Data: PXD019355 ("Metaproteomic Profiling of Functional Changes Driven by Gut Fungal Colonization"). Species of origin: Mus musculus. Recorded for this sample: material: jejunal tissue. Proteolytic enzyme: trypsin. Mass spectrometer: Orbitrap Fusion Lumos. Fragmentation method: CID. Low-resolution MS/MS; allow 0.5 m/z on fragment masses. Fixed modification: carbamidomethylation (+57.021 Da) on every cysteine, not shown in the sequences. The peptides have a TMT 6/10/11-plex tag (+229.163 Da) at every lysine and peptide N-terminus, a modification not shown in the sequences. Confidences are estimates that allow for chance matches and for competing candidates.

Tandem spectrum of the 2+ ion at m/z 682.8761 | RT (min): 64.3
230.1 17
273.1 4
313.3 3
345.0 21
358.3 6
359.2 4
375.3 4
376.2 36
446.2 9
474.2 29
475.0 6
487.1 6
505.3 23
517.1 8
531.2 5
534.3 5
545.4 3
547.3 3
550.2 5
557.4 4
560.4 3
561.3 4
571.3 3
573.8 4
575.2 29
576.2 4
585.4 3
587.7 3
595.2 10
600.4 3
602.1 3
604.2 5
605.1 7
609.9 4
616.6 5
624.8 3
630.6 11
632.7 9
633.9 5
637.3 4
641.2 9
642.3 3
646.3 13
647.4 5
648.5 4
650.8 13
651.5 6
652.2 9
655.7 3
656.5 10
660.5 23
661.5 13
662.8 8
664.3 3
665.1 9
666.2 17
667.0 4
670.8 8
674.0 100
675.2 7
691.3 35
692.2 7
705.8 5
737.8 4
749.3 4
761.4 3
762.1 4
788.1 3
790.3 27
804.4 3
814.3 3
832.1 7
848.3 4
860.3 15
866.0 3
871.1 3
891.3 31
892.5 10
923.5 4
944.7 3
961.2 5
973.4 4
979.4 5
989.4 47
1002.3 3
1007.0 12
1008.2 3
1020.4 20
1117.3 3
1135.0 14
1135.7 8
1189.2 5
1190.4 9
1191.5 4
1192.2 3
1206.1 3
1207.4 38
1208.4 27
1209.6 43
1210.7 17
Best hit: DETVWEK [99%]
Calculated monoisotopic mass: 1363.7389 Da
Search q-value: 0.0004
Precursor neutral mass: 1363.738 Da
Residues the ladder does not order: none
Fragment ions: 345.0: b1, 358.3: y1-18, 376.2: y1, 446.2: a2 or y5^2, 474.2: b2, 475.0: b2 M+1, 505.3: y2, 575.2: b3, 576.2: b3 M+1, 646.3: a4, 674.0: parent-18^2, 691.3: y3, 692.2: y3 M+1, 790.3: y4, 860.3: b5, 891.3: y5, 892.5: y5 M+1, 989.4: b6, 1020.4: y6